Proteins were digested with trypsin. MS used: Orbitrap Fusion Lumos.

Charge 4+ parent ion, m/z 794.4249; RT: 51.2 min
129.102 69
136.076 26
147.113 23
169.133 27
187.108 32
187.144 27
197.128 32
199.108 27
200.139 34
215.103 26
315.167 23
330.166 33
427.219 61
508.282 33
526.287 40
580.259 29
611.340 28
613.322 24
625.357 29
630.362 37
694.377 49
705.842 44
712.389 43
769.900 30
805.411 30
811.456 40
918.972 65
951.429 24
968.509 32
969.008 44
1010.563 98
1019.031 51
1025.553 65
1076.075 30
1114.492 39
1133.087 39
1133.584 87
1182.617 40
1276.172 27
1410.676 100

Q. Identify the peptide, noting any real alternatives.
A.
1. VPTLDVSVVDLTVNLAKPAKYEEIC(cam)AAMK 99%

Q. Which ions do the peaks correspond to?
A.
y1 147.113
y5 580.259
y8 951.429
y9 1114.492
y12 1410.676
y12^2 705.842
y14^2 805.411
y16^2 918.972
y17^2 968.509
y18^2 1019.031
y20^2 1133.087
y21^2 1182.617
b2 197.128
b5 526.287
b6 625.357
b7 712.389
b8 811.456
b10 1025.553
y1-H2O 129.102
b5-H2O 508.282
b7-H2O 694.377
a2 169.133
int VS 187.108
int PT 199.108
int AK 200.139
int DV 215.103
int TVN 315.167
int TLD 330.166
int PTLD 427.219
int PTLDVS 613.322
immonium Y 136.076
y17^2 M+1 969.008
y20^2 M+1 1133.584

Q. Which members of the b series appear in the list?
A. b2, b5, b6, b7, b8 and b10.

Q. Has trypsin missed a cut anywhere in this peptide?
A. 1 found, after K20.

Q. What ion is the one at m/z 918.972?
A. The identity of the m/z 918.972 peak is y16^2: the last 16 residues (NLAKPAKYEEICAAMK), charge 2+.

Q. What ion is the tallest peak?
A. That's y12 at m/z 1410.676, in other words the last 12 residues (PAKYEEICAAMK), charge 1+.